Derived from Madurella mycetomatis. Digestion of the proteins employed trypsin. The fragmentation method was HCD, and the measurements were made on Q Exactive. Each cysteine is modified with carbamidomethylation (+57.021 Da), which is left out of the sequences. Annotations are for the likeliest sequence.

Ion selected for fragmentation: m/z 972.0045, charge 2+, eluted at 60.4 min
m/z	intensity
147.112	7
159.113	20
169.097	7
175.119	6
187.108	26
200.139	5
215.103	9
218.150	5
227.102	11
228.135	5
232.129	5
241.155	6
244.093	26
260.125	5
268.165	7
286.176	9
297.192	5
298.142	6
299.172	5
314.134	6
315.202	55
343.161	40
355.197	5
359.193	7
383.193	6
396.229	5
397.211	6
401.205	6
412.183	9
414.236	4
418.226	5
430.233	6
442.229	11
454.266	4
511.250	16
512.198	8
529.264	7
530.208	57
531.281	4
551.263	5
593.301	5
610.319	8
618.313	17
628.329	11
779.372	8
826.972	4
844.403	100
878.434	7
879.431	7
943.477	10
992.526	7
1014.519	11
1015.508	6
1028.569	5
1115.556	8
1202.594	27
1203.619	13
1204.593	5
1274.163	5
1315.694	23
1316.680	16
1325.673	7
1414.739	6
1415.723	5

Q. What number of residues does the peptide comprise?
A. Number of residues: 19.

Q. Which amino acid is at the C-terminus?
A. K (lysine).

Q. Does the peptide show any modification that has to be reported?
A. No, none to report.

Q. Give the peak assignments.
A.
y1	147.112
a2	159.113
b2-18	169.097
b2	187.108
y2-18	200.139
internal VD	215.103
y2	218.150
internal PE	227.102
internal QV	228.135
internal DQ	244.093
internal STA	260.125
b3-18	268.165
b3	286.176
y3-18	297.192
internal PES	314.134
y3	315.202
internal VDQ	343.161
internal STAV	359.193
b4-18	383.193
internal AVPE	397.211
b4	401.205
y4	430.233
internal VVDQ	442.229
b5-18	511.250
b5	529.264
internal PESTD	530.208
y5	531.281
b6-18	610.319
y6	618.313
b6	628.329
y8	844.403
y9	943.477
y10	1014.519
y11	1115.556
y12	1202.594
y13	1315.694
b13	1325.673
y14	1414.739

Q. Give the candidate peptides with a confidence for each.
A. {"SVVDQVISTAVPESTDPAK": 0.99}

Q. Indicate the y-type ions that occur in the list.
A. y1, y2, y3, y4, y5, y6, y8, y9, y10, y11, y12, y13 and y14.

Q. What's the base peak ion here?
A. The annotation at m/z 844.403 is y8, which stands for the last 8 residues (PESTDPAK), charge 1+.

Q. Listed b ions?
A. b2, b3, b4, b5, b6 and b13.